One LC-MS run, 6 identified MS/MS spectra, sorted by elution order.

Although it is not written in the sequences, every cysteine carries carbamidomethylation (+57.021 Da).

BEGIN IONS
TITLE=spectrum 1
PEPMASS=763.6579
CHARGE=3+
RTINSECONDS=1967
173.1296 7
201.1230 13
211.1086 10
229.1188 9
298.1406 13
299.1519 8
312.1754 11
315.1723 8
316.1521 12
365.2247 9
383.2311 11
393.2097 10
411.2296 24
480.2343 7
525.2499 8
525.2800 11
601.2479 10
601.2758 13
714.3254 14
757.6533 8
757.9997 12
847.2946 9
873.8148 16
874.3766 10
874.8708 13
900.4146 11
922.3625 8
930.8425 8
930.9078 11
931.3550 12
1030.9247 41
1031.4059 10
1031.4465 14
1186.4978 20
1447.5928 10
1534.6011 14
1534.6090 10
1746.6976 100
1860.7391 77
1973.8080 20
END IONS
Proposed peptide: EVSINPDSTCGNDWICEHR
Estimated probability: 99%
Also possible: none found
Molecular formula: C93H141N29O35S2
Error: -3.0 ppm
Explained intensity: 68%
Cleavages seen: 11 of 18
Ions assigned: y2 (312.1754), y4 (601.2479), y5 (714.3254), y6 (900.4146), y9 (1186.4978), y11 (1447.5928), y12 (1534.6090), y14 (1746.6976), y15 (1860.7391), y16 (1973.8080), y17(2+) (1030.9247), b2 (229.1188), b3 (316.1521), y15-17(2+) (922.3625), b2-18 (211.1086), b3-18 (298.1406), b4-18 (411.2296), a2 (201.1230), prec-18(3+) (757.6533), prec-17(3+) (757.9997)

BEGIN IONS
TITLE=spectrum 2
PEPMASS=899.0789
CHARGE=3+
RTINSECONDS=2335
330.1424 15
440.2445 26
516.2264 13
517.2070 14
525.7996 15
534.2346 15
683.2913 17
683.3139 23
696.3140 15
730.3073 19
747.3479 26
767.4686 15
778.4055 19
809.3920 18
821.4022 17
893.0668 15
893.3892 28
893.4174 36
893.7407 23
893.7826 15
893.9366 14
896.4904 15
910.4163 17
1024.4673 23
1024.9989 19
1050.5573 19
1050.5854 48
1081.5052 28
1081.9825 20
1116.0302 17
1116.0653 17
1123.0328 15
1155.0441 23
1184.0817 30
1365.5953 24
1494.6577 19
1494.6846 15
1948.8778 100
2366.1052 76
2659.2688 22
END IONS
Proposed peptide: NSQGFNVYCDTQSGSPWTLIQHR
Estimated probability: 90%
Also possible: none found
Molecular formula: C116H171N35O38S
Error: -3.6 ppm
Explained intensity: 57%
Cleavages seen: 8 of 22
Ions assigned: y3 (440.2445), y8 (1050.5854), y8(2+) (525.7996), y15(2+) (893.4174), y16 (1948.8778), y17(2+) (1024.4673), y18(2+) (1081.5052), y19(2+) (1155.0441), y20 (2366.1052), b3 (330.1424), b5 (534.2346), b7 (747.3479), b8 (910.4163), b5-18 (516.2264), b5-17 (517.2070), b7-17 (730.3073), b8-17 (893.3892), prec-18(3+) (893.0668)

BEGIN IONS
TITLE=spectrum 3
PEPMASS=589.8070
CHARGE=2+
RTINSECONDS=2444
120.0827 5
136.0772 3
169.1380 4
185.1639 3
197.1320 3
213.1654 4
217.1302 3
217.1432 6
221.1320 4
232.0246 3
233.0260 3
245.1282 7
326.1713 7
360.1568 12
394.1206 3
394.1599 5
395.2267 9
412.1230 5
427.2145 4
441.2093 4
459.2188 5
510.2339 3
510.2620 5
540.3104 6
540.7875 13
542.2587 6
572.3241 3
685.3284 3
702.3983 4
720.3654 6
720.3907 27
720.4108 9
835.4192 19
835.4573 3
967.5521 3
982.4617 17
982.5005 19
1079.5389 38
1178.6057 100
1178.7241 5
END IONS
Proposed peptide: VPFDPLDTFK
Estimated probability: 99%
Also possible: none found
Molecular formula: C57H83N11O16
Error: -2.1 ppm
Explained intensity: 65%
Cleavages seen: 6 of 9
Ions assigned: y3 (395.2267), y4 (510.2620), y6 (720.3907), y7 (835.4192), y8 (982.5005), y9 (1079.5389), b2 (197.1320), b4 (459.2188), b4-18 (441.2093), prec (1178.6057), int(DPL) (326.1713), int(PFD) (360.1568), Imm-F (120.0827)

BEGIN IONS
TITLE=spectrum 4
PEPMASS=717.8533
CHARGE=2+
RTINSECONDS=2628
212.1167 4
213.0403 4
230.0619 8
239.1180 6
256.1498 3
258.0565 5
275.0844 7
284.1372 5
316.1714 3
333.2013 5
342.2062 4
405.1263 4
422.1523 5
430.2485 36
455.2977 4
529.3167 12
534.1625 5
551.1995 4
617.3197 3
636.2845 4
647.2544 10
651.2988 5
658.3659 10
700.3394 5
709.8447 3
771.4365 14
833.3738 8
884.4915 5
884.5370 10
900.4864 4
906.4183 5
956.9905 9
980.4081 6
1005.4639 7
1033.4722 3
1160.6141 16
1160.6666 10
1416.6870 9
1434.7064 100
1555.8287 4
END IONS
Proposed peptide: CNFELLEVPWK
Estimated probability: 99%
Also possible: none found
Molecular formula: C67H99N15O18S
Error: -6.5 ppm
Explained intensity: 43%
Cleavages seen: 8 of 10
Ions assigned: y2 (333.2013), y3 (430.2485), y4 (529.3167), y5 (658.3659), y6 (771.4365), y7 (884.5370), y9 (1160.6141), b2 (275.0844), b3 (422.1523), b4 (551.1995), b7 (906.4183), b8 (1005.4639), y2-17 (316.1714), b2-17 (258.0565), b3-17 (405.1263), b4-17 (534.1625), b5-17 (647.2544), int(LEV) (342.2062)

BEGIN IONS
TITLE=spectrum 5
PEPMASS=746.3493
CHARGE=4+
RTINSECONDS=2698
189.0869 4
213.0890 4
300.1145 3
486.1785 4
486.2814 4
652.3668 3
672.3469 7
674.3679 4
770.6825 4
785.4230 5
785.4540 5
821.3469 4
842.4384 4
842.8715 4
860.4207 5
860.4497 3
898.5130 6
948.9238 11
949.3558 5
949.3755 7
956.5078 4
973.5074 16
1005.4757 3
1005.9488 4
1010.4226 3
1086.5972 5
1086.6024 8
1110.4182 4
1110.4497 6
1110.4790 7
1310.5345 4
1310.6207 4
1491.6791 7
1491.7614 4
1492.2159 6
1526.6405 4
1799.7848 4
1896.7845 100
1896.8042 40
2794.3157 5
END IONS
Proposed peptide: TSPIFQWLIPDSADTTVTSTHCAYDR
Estimated probability: 90%
Also possible: none found
Molecular formula: C131H196N34O44S
Error: -6.2 ppm
Explained intensity: 35%
Cleavages seen: 9 of 25
Ions assigned: y6 (821.3469), y9 (1110.4497), y13 (1526.6405), y15(2+) (842.8715), y16 (1799.7848), y17 (1896.8042), y17(2+) (948.9238), y24 (2794.3157), b2 (189.0869), b7 (860.4207), b8 (973.5074), b9 (1086.5972), int(STHC) (486.1785), int(PIFQW) (672.3469)

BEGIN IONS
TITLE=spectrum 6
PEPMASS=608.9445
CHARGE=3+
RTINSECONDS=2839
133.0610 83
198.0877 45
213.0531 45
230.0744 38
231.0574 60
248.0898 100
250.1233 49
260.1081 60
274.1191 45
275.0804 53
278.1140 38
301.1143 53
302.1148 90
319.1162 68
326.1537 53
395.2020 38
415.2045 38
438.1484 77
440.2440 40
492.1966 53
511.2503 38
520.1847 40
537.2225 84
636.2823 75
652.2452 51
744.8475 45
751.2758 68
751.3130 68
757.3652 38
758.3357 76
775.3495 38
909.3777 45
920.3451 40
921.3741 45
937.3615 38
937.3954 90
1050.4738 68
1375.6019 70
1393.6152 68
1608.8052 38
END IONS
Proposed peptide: VCNYVDWIQNTIADN
Estimated probability: 99%
Also possible: none found
Molecular formula: C79H117N21O27S
Error: -1.7 ppm
Explained intensity: 63%
Cleavages seen: 9 of 14
Ions assigned: y1 (133.0610), y2 (248.0898), y7 (775.3495), b2 (260.1081), b4 (537.2225), b5 (636.2823), b6 (751.3130), b7 (937.3954), b8 (1050.4738), b11 (1393.6152), y2-18 (230.0744), y2-17 (231.0574), y3-18 (301.1143), y7-17 (758.3357), b4-17 (520.1847), b7-17 (920.3451), b11-18 (1375.6019), int(DW-28) (274.1191), int(CN) (275.0804), int(NY) (278.1140), int(DW) (302.1148), int(CNY) (438.1484)

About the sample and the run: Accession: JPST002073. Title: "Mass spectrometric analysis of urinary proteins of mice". Sample organism: Mus musculus. Mouse urinary proteins analysed by semiquantitative LC-MS/MS on a TripleTOF 5600. Proteins were subjected to digestion with trypsin. Acquisition was done on TripleTOF 5600.